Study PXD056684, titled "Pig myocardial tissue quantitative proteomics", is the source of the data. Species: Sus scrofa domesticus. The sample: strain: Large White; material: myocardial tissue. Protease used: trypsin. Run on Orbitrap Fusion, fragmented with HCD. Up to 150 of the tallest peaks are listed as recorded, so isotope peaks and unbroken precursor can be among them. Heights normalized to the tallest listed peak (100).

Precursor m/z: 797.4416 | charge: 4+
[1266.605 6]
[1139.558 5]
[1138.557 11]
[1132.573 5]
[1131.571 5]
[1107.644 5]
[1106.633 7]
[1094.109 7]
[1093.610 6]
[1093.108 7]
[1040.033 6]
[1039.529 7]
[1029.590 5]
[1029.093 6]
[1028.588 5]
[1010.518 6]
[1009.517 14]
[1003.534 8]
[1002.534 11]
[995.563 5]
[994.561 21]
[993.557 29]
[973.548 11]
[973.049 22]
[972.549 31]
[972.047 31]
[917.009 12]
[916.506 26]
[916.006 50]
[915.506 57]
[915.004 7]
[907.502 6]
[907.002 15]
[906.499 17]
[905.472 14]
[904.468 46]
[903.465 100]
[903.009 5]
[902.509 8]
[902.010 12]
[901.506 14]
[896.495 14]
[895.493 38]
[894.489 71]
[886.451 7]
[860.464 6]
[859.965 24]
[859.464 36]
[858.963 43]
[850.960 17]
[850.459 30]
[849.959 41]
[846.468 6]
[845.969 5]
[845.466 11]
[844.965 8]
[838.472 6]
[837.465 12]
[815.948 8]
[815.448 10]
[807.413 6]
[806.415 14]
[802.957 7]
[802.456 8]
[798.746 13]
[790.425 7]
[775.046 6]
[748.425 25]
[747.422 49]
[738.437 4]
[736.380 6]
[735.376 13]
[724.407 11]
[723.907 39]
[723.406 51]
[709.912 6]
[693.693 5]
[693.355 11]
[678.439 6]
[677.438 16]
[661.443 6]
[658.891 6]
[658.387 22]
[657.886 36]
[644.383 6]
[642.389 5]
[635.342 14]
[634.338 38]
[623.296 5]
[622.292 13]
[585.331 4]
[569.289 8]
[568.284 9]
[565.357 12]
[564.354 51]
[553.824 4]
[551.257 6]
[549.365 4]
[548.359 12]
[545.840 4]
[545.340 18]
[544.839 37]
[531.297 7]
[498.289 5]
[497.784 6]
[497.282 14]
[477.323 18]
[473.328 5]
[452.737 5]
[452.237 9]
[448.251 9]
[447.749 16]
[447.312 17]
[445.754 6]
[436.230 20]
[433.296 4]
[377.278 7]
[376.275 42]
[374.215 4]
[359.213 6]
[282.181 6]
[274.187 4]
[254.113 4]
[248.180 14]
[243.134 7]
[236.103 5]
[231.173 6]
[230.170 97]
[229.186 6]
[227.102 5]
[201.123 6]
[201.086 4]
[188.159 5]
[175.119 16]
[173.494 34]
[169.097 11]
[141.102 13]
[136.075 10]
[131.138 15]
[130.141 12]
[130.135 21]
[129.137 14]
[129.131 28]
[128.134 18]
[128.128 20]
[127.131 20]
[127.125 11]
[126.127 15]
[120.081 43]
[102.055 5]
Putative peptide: [TMT6plex]-ETAISK[TMT6plex]PEMPSSLLLEVPALADFNR, near certain
Formula: C137[13C]8H238N32[15N]2O43S
Explained intensity: 61%
Backbone bonds with an ion: 19 of 24
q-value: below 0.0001
Neutral mass: 3185.737 Da
Order not shown by the fragments: T2-A3, S5-K6, P7-E8, P10-S11, F23-N24
Peak annotations:
175.119 y1
436.230 y3
551.257 y4
622.292 y5
735.376 y6
806.415 y7
903.465 y8
452.237 y8(2+)
1002.534 y9
1131.571 y10
359.213 b1
531.297 b3
644.383 b4
544.839 b6(2+)
657.886 b8(2+)
723.406 b9(2+)
815.448 b11(2+)
858.963 b12(2+)
915.506 b13(2+)
972.047 b14(2+)
1028.588 b15(2+)
1093.108 b16(2+)
849.959 b12-H2O(2+)
906.499 b13-H2O(2+)
141.102 int PA-CO
169.097 int PA
201.123 int IS
227.102 int PE
243.134 int LE
282.181 int PAL
498.289 int PSSLL
102.055 imm E
120.081 imm F
230.170 intact tag
126.127 reporter ion
127.125 reporter ion
127.131 reporter ion
128.128 reporter ion
128.134 reporter ion
129.131 reporter ion
129.137 reporter ion
130.135 reporter ion
130.141 reporter ion
131.138 reporter ion
231.173 intact tag M+1
452.737 y8(2+) M+1
545.340 b6(2+) M+1
545.840 b6(2+) M+2
623.296 y5 M+1
658.387 b8(2+) M+1
658.891 b8(2+) M+2
723.907 b9(2+) M+1
724.407 b9(2+) M+2
736.380 y6 M+1
807.413 y7 M+1
815.948 b11(2+) M+1
850.459 b12-H2O(2+) M+1
850.960 b12-H2O(2+) M+2
859.464 b12(2+) M+1
859.965 b12(2+) M+2
860.464 b12(2+) M+3
904.468 y8 M+1
905.472 y8 M+2
907.002 b13-H2O(2+) M+1
907.502 b13-H2O(2+) M+2
916.006 b13(2+) M+1
916.506 b13(2+) M+2
917.009 b13(2+) M+3
972.549 b14(2+) M+1
973.049 b14(2+) M+2
973.548 b14(2+) M+3
1003.534 y9 M+1
1029.093 b15(2+) M+1
1029.590 b15(2+) M+2
1093.610 b16(2+) M+1
1094.109 b16(2+) M+2
1132.573 y10 M+1